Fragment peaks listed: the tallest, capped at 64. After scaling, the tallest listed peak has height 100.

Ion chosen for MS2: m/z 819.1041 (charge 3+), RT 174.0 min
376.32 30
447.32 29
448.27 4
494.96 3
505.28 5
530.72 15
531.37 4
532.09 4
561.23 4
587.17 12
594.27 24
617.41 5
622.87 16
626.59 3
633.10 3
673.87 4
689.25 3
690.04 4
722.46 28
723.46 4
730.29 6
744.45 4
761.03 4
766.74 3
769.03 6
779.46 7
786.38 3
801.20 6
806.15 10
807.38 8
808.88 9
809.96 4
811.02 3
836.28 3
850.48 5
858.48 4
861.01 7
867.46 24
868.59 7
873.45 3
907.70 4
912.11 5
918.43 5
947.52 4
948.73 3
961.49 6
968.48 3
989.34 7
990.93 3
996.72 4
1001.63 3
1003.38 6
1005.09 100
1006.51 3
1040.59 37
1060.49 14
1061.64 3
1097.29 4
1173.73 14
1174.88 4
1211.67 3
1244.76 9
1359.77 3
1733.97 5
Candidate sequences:
1. [+229.1629]-Q[+0.9840]LEEMQALADQFVQFAK[+229.1629]	95%
Modified residues: a TMT 6/10/11-plex tag on the N-terminus, deamidation on Q1 and a TMT 6/10/11-plex tag on K17 | Elemental formula: C105[13C]8H177N23[15N]2O33S | Calculated mass: 2454.2870 Da | Precursor mass error: +1.4 ppm | Taxon: Paratrimastix pyriformis | Measured neutral mass: 2454.290 Da | Residues the ladder does not order: Q1-E4, M5-Q6, F12-V13
Peak labels:
m/z 376.32: y1
m/z 447.32: y2
m/z 448.27: y2 13C
m/z 530.72: b7++
m/z 587.17: b8++
m/z 594.27: y3
m/z 622.87: b9++
m/z 722.46: y4
m/z 723.46: y4 13C
m/z 730.29: b4
m/z 744.45: b11++
m/z 808.88: b12-H2O++
m/z 858.48: b13-H2O++
m/z 867.46: b13++
m/z 961.49: a6
m/z 968.48: y6
m/z 989.34: b6
m/z 1005.09: b15++
m/z 1040.59: b16++
m/z 1060.49: b7
m/z 1061.64: b7 13C
m/z 1173.73: b8
m/z 1174.88: b8 13C
m/z 1211.67: y8
m/z 1244.76: b9
m/z 1359.77: b10
m/z 1733.97: b13

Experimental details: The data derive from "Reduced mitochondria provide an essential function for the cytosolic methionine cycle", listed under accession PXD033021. The specimen is from Paratrimastix pyriformis. Experimental condition: material: cells; tmt channels: differential centrifugation subcellular fractions (LOPIT). The protease here was trypsin. How were the spectra acquired? On Orbitrap Fusion, using CID. Fragments were measured at unit resolution, so match them within 0.5 m/z.